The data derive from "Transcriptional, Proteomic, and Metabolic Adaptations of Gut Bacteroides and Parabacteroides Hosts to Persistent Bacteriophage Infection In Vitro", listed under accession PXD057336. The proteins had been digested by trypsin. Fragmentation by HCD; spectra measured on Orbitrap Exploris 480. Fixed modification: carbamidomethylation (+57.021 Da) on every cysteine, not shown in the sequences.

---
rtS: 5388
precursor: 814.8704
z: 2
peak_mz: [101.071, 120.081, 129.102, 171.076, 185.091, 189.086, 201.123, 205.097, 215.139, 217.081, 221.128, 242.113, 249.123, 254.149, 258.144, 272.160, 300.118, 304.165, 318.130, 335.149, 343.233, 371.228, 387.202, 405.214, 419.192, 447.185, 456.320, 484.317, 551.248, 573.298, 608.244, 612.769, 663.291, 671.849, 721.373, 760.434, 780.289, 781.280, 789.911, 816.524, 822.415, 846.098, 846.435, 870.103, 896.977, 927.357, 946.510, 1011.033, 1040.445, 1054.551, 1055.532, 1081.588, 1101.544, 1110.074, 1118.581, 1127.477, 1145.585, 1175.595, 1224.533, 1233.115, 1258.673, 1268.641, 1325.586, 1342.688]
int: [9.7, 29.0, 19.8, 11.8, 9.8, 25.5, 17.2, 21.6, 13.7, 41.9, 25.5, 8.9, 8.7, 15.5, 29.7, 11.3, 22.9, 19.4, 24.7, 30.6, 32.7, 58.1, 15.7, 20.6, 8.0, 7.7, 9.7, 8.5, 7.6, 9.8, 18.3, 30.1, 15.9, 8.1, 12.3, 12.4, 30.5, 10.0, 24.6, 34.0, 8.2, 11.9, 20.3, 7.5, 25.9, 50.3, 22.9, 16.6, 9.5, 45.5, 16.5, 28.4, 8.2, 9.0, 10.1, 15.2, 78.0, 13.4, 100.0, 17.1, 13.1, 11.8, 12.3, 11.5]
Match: FGVTPSIFGDASDCR
Conf.: very high
PTMs: only the fixed ones; Formula: C70H105N19O24S; Matched intensity: 34%; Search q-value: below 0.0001; Source protein: OmpA family protein (DWX27_06550, A0A3E4I2T6); Position in protein: 195-209; Taxon: Bacteroides intestinalis; Precursor neutral mass: 1627.726 Da; Residues the ladder does not order: F1-G2, G9-D10, A11-D13, C14-R15
Matched peaks: y2 = 335.149 | y5 = 608.244 | y7 = 780.289 | y8 = 927.357 | y9 = 1040.445 | y10 = 1127.477 | y11 = 1224.533 | y11++ = 612.769 | y12 = 1325.586 | y12++ = 663.291 | b2 = 205.097 | b3 = 304.165 | b4 = 405.214 | b4-H2O = 387.202 | internal GVT = 258.144 | imm. F = 120.081
Another precursor seems to contribute: ITGVIPVDLAVEQM(+15.99)K (2+), giving b2 = 215.139 | b3 = 272.160 | b4 = 371.228 | y4 = 551.248 | y10 = 1145.585 | y11 = 1258.673